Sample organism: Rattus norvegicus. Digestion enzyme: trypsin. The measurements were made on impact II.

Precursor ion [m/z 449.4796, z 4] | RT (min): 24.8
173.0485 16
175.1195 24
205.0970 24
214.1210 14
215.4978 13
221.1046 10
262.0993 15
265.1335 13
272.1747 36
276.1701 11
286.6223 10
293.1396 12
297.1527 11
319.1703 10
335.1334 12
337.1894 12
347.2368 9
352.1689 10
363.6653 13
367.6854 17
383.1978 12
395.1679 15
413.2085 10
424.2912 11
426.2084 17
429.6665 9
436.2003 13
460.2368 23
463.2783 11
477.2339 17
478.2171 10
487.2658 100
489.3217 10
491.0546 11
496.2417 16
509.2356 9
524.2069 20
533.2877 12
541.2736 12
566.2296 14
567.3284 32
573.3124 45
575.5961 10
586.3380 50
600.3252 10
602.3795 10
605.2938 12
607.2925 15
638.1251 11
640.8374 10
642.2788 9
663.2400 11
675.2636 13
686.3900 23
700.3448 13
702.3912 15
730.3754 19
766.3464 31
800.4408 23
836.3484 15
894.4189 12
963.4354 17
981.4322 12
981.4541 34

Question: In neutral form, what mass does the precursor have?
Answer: With 1.00728 as the proton mass, (m/z − 1.00728) × 4 = 1793.889 Da.

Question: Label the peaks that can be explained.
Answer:
175.1195  y1
272.1747  y2
487.2658  y4
586.3380  y5
319.1703  b5++
383.1978  b6++
894.4189  b7
981.4541  b8
605.2938  b10++
963.4354  b8-H2O
395.1679  internal-EHQ
509.2356  internal-IEEH

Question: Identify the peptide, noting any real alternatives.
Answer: KIEEHQESLDVTNPR
Certainty: near certain
Lower-ranked matches: none found

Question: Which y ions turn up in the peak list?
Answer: y1, y2, y4 and y5.

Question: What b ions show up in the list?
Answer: b5, b6, b7, b8 and b10.

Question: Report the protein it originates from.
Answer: Cytochrome P450 2C7 (Cyp2c7, P05179), residues 247 to 261; number of other genes with the same peptide: 7.